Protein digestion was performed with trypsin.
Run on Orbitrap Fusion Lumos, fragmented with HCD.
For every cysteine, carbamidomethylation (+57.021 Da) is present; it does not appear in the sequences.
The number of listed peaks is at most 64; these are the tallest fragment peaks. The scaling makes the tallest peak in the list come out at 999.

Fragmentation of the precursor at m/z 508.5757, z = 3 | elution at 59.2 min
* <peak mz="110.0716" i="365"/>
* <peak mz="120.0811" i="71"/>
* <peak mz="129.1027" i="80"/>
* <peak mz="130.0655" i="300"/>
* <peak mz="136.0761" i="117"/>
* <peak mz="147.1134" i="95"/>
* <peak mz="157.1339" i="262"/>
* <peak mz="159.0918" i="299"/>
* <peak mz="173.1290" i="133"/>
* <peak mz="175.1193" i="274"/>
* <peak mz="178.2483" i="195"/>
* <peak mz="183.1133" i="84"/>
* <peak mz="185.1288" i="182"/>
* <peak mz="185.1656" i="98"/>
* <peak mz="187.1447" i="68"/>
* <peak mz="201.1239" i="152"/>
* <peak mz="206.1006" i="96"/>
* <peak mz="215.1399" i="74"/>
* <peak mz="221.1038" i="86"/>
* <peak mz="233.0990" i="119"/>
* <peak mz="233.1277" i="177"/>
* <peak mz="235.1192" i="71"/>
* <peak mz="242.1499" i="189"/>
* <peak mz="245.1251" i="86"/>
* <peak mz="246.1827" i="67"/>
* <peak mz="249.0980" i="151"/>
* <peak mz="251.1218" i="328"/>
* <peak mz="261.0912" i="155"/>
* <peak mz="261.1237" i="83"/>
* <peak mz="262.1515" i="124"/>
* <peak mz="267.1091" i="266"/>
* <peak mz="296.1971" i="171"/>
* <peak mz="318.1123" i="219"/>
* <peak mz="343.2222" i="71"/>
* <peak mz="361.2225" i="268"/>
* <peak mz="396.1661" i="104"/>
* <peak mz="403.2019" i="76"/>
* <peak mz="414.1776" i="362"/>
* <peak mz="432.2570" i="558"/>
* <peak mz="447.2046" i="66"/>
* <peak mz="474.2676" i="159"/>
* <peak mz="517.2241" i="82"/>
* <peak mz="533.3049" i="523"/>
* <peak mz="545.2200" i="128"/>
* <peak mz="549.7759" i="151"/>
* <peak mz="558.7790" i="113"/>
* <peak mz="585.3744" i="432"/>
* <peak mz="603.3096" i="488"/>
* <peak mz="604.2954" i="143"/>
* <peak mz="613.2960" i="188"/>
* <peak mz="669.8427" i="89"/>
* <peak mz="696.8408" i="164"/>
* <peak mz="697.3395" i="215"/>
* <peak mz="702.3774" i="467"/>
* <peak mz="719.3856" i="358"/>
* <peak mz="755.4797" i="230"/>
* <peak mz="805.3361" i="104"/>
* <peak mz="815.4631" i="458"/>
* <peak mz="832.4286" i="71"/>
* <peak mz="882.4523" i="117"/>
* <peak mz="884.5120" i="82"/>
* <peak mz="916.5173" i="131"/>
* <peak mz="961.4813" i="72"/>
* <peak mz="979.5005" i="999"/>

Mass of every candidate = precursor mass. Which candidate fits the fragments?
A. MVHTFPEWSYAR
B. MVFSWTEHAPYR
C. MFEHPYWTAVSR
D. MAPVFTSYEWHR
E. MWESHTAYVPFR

The answer is MFEHPYWTAVSR, option C. How many b and y ions match? 3 for A, 2 for B, 12 for C, 2 for D and 2 for E.

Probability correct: 0.99
Explained peaks:
110.07 immonium H
120.08 immonium F
136.08 immonium Y
159.09 immonium W
175.12 y1+
233.13 internal-PY-CO
235.12 internal-HP
245.13 y2-NH3+
249.10 internal-EH-H2O
251.12 a2+
261.12 internal-PY
262.15 y2+
267.11 internal-EH
361.22 y3+
396.17 internal-FEH-H2O
414.18 internal-FEH
432.26 y4+
447.20 internal-PYW
517.22 a4+
533.30 y5+
545.22 b4+
549.78 y9-H2O++
558.78 y9++
696.84 y11++
697.34 y11++ iso1
719.39 y6+
805.34 b6+
882.45 y7+
979.50 y8+